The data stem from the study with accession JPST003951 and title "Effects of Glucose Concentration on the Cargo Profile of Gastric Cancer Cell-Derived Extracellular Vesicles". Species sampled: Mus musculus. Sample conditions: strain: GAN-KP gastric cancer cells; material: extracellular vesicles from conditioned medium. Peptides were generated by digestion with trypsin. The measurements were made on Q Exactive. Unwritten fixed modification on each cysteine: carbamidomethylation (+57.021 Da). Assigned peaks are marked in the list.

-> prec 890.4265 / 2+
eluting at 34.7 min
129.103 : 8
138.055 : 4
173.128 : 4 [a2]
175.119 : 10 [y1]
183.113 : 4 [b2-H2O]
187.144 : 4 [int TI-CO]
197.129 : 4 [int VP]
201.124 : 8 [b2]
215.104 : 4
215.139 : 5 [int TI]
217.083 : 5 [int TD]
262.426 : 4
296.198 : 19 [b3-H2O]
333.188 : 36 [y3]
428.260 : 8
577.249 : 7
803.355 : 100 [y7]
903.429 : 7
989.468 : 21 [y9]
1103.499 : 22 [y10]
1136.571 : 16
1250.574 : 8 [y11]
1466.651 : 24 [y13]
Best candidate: VTITDFNSVPEEDGTR - 99%
PTMs: none | Mass error: +3.5 ppm | Explained intensity: 83% | Observed mass: 1778.838 Da